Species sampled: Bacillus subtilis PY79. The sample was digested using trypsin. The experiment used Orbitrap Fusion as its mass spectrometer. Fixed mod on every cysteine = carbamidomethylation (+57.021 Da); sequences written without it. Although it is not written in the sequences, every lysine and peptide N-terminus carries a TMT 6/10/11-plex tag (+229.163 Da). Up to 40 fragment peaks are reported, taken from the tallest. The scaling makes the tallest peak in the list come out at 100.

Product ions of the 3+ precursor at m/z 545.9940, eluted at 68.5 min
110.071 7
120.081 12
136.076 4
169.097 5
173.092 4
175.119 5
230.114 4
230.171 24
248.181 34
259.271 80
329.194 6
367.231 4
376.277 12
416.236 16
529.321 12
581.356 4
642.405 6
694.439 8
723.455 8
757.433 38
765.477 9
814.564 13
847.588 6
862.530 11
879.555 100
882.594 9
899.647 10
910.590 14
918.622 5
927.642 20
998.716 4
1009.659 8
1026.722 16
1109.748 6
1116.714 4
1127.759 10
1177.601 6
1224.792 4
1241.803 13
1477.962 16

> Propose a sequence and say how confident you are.
ADILDPALLRPGR - firm, 99%

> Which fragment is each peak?
879.555 is y8, 757.433 is b5, 230.171 is cleaved tag, 416.236 is b2, 529.321 is b3, 862.530 is y8-NH3, 765.477 is y7-NH3, 694.439 is y6-NH3, 642.405 is b4, 329.194 is y3, 175.119 is y1, 581.356 is y5-NH3

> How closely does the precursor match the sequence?
Using the theoretical m/z of 545.9963, one obtains an error of -4.2 ppm.

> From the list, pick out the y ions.
y1, y3 and y8.